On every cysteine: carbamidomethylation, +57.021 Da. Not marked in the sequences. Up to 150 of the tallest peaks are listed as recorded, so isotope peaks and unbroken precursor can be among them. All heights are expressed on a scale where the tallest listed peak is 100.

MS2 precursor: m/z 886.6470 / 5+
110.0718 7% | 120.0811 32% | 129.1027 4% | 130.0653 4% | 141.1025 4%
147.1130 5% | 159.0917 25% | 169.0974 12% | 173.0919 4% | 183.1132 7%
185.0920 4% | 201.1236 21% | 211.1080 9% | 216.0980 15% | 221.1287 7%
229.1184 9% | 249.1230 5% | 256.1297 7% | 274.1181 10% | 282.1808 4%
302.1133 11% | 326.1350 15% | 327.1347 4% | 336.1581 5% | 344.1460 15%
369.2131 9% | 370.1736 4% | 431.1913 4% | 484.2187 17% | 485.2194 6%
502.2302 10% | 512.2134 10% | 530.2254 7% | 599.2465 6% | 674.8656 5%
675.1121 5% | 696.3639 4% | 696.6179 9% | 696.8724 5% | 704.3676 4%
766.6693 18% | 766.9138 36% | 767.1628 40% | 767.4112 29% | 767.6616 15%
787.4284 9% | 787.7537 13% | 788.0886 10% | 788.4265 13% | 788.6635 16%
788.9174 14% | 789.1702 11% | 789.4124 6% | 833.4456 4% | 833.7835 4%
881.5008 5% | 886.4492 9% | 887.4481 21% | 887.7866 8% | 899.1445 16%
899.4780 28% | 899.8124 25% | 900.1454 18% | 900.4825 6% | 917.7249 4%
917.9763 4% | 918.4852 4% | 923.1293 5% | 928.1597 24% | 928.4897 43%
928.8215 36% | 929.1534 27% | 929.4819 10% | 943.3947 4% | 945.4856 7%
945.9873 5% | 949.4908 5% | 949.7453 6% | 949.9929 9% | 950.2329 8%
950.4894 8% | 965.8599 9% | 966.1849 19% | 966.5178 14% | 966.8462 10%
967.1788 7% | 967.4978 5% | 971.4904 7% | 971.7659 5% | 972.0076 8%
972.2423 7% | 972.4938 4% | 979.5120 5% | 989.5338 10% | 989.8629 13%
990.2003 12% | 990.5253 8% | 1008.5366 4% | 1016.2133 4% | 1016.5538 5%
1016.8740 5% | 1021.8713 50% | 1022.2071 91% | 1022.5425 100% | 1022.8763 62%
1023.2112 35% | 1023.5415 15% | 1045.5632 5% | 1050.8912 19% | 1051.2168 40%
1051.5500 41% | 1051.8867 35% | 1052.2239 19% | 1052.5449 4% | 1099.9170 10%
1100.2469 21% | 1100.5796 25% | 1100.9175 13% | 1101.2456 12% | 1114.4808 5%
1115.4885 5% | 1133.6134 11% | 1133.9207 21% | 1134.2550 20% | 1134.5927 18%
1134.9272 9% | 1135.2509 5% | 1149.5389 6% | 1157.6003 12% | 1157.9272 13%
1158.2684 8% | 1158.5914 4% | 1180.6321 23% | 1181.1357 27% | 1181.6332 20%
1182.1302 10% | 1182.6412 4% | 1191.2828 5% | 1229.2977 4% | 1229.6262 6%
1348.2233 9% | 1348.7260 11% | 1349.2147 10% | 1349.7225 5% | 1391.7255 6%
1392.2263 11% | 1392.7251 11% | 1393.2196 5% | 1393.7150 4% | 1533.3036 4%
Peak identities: 110.0718 imm H | 120.0811 imm F | 129.1027 y1-H2O | 141.1025 internal PA-CO | 147.1130 y1 | 159.0917 imm W | 169.0974 internal PA | 173.0919 internal TA | 185.0920 internal SP | 201.1236 a2 | 211.1080 b2-H2O | 216.0980 internal SQ | 221.1287 y3(2+) | 229.1184 b2 | 249.1230 internal TF | 256.1297 internal SPA | 274.1181 internal WS | 282.1808 internal PAI | 302.1133 internal DW | 326.1350 b3-H2O | 336.1581 internal TFS | 344.1460 b3 | 369.2131 internal SPAI | 431.1913 internal SQNT | 502.2302 a4 | 512.2134 b4-H2O | 530.2254 b4 | 599.2465 b5-H2O | 787.4284 y21(3+) | 881.5008 y7 | 899.1445 y24(3+) | 899.4780 y24(3+) isotope | 899.8124 y24(3+) 2nd isotope | 900.1454 y24(3+) 3rd isotope | 928.1597 y25(3+) | 928.4897 y25(3+) isotope | 928.8215 y25(3+) 2nd isotope | 929.1534 y25(3+) 3rd isotope | 965.8599 y26(3+) | 979.5120 y8-NH3 | 989.5338 y27(3+) | 989.8629 y27(3+) isotope | 990.2003 y27(3+) 2nd isotope | 1021.8713 y28(3+) | 1022.2071 y28(3+) isotope | 1022.5425 y28(3+) 2nd isotope | 1022.8763 y28(3+) 3rd isotope | 1050.8912 y29(3+) | 1051.2168 y29(3+) isotope | 1051.5500 y29(3+) 2nd isotope | 1051.8867 y29(3+) 3rd isotope | 1099.9170 y30(3+) | 1100.2469 y30(3+) isotope | 1100.5796 y30(3+) 2nd isotope | 1100.9175 y30(3+) 3rd isotope | 1114.4808 b10-H2O | 1115.4885 b10-H2O isotope | 1180.6321 y21(2+) | 1181.1357 y21(2+) isotope | 1181.6332 y21(2+) 2nd isotope | 1182.1302 y21(2+) 3rd isotope | 1348.2233 y24(2+) | 1348.7260 y24(2+) isotope | 1391.7255 y25(2+) | 1392.2263 y25(2+) isotope | 1392.7251 y25(2+) 2nd isotope | 1393.2196 y25(2+) 3rd isotope
Candidate: EVDWSQNTATFSPAISPTHPGEGLVLRPLCTADLNRGFFK
Conf.: probable
Theoretical neutral mass: 4428.1961 Da | Intensity explained: 60% | Bond coverage: 14 of 39 | Organism: Homo sapiens

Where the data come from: Source species: Homo sapiens. The sample: method: Q Exactive, LC-MS/MS. Cleaved with trypsin. Method used for fragmentation: HCD.